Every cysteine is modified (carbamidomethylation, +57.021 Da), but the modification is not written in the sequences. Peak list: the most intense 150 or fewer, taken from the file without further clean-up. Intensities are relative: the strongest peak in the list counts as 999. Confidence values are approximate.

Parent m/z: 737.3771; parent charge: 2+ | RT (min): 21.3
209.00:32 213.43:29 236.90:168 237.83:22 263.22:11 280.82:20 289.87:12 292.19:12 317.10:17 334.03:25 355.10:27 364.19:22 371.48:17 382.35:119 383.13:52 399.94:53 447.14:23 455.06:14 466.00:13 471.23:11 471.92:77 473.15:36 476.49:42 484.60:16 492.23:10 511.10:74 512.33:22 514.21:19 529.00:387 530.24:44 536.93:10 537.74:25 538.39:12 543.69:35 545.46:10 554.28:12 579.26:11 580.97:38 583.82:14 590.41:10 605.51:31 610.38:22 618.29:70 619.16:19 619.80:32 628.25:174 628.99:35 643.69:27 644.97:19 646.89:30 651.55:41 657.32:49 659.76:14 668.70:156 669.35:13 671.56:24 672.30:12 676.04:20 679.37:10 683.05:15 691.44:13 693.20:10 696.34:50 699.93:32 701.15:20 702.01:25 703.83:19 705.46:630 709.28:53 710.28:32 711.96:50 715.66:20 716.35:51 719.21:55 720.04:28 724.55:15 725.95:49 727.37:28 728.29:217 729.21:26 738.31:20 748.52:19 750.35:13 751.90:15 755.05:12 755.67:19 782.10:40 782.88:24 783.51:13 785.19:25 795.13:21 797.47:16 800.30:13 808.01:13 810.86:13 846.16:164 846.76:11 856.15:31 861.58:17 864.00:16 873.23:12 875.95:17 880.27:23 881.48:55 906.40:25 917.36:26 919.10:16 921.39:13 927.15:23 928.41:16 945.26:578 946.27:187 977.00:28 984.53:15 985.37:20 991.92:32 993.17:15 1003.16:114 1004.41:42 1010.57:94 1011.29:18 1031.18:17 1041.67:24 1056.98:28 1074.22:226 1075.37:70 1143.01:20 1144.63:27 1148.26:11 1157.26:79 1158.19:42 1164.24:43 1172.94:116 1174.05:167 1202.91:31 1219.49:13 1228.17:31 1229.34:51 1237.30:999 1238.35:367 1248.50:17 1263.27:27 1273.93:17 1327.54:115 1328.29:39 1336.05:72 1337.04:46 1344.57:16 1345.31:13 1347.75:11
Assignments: 209.00 (a2); 236.90 (b2); 399.94 (b3); 511.10 (y5-H2O); 529.00 (y5); 628.25 (y6); 668.70 (y12^2); 709.28 (y7-H2O); 727.37 (y7); 728.29 (precursor-H2O^2); 846.16 (b7); 856.15 (y8); 927.15 (b8-H2O); 945.26 (b8); 946.27 (b8 iso1); 1003.16 (y9); 1074.22 (y10); 1075.37 (y10 iso1); 1157.26 (b10); 1158.19 (b10 iso1); 1237.30 (y11); 1238.35 (y11 iso1); 1327.54 (b12)
Peptide: HVYAM[Oxidation]EVVPDAVK
Confidence: 0.99
Modifications: oxidation on M5
Molecular formula: C66H104N16O20S
Calculated monoisotopic mass: 1472.7334 Da
Matched intensity: 51%
Bond coverage: 10 of 12
Source protein: 23S rRNA m(5)U-1939 methyltransferase (C8U37_10689, A0A2T5IMB5)
Residues: 336-348

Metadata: Organism: Trichococcus patagoniensis. Conditions of this sample: strain: DSM 18806T; material: cells; treatment: growth at 30 °C; extract: French press lysate, in-gel tryptic digest; fraction: gel slice b. Protease: trypsin. Instrument and fragmentation method: LTQ Orbitrap, CID. Fragments were measured at unit resolution, so match them within 0.5 m/z.